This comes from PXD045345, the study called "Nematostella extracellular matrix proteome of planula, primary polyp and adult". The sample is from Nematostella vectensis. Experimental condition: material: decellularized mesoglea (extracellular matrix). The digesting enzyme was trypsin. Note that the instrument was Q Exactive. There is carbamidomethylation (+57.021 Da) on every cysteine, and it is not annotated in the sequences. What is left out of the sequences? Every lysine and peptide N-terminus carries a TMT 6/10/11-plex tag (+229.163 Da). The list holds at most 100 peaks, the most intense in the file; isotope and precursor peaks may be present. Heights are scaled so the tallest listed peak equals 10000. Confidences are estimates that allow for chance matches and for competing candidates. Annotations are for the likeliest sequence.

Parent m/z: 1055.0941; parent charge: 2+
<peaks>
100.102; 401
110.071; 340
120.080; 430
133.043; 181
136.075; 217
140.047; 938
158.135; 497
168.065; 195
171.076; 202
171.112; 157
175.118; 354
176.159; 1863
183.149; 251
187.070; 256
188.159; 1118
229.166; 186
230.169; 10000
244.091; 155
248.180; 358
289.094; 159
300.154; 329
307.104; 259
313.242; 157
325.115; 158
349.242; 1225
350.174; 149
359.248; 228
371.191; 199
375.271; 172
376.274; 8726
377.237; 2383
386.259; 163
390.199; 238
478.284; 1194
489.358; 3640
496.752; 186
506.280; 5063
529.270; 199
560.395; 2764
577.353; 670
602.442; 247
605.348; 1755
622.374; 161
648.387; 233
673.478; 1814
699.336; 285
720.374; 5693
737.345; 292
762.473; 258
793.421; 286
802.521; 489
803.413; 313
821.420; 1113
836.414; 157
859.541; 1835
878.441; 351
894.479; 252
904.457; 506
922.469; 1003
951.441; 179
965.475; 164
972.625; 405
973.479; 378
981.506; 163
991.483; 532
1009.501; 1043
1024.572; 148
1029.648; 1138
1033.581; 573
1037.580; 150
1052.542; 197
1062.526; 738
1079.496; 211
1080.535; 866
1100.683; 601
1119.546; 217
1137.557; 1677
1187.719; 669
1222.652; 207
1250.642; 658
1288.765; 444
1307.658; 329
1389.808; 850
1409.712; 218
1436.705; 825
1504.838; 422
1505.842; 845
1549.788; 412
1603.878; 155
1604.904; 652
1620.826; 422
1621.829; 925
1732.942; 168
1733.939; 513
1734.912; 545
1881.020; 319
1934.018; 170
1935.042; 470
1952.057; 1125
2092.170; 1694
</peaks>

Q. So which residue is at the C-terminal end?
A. Lysine, i.e. K.

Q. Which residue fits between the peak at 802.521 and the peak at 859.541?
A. The separation is 57.020, consistent with glycine (G) at residue mass 57.021.

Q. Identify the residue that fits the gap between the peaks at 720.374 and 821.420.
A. The two peaks differ by 101.046; this matches threonine (T), residue mass 101.048.

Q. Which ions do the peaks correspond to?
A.
120.08 Imm-F
171.11 int GL
187.07 int GE
230.17 intact tag
300.15 int LGE
349.24 a1
359.25 y1-NH3
371.19 int GELA
376.27 y1
377.24 b1
478.28 a2
489.36 y2
506.28 b2
560.40 y3
577.35 a3
605.35 b3
673.48 y4
720.37 b4
793.42 a5
802.52 y5
803.41 b5-H2O
821.42 b5
859.54 y6
894.48 a6
904.46 b6-H2O
922.47 b6
972.63 y7
981.51 a7
991.48 b7-H2O
1009.50 b7
1029.65 y8
1052.54 a8
1062.53 b8-H2O
1080.54 b8
1100.68 y9
1119.55 b9-H2O
1137.56 b9
1187.72 y10
1222.65 a10
1250.64 b10
1288.77 y11
1307.66 b11
1389.81 y12
1436.71 b12
1504.84 y13
1549.79 b13
1620.83 b14
1732.94 y15

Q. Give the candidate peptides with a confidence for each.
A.
#1 FEVDTTSAGLGELAIK (prob. 99%)

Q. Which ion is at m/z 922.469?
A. m/z 922.469 is assigned as b6, that is, the first 6 residues (FEVDTT), charge 1+.

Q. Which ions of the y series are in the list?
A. y1, y2, y3, y4, y5, y6, y7, y8, y9, y10, y11, y12, y13 and y15.

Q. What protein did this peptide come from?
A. Calponin-homology (CH) domain-containing protein (NEMVEDRAFT_v1g240553, A7RTE6), residues 568 to 583.